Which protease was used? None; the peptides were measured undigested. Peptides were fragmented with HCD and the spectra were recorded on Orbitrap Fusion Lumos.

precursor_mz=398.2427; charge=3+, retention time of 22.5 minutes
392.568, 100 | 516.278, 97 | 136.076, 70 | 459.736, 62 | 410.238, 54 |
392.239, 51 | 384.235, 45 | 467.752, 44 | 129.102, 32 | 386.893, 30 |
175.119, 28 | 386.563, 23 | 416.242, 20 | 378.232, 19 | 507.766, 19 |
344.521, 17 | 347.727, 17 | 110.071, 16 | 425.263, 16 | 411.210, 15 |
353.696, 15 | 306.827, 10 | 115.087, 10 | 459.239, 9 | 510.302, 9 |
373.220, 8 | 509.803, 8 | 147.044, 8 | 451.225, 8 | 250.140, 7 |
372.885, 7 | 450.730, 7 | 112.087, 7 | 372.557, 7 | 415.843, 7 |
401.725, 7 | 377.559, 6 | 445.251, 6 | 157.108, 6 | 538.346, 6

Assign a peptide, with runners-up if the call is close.
1. RARDRLHLR | very high

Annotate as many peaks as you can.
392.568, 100 [prec-NH3^3] | 516.278, 97 [unassigned] | 136.076, 70 [unassigned] | 459.736, 62 [unassigned] | 410.238, 54 [unassigned] |
392.239, 51 [prec-H2O^3] | 384.235, 45 [unassigned] | 467.752, 44 [unassigned] | 129.102, 32 [unassigned] | 386.893, 30 [unassigned] |
175.119, 28 [y1] | 386.563, 23 [unassigned] | 416.242, 20 [unassigned] | 378.232, 19 [unassigned] | 507.766, 19 [unassigned] |
344.521, 17 [unassigned] | 347.727, 17 [y5^2] | 110.071, 16 [immonium H] | 425.263, 16 [y3] | 411.210, 15 [unassigned] |
353.696, 15 [unassigned] | 306.827, 10 [unassigned] | 115.087, 10 [unassigned] | 459.239, 9 [unassigned] | 510.302, 9 [y8-NH3^2] |
373.220, 8 [unassigned] | 509.803, 8 [b8^2] | 147.044, 8 [unassigned] | 451.225, 8 [unassigned] | 250.140, 7 [b4^2] |
372.885, 7 [unassigned] | 450.730, 7 [unassigned] | 112.087, 7 [immonium R-NH3] | 372.557, 7 [unassigned] | 415.843, 7 [unassigned] |
401.725, 7 [unassigned] | 377.559, 6 [unassigned] | 445.251, 6 [unassigned] | 157.108, 6 [y1-H2O] | 538.346, 6 [y4]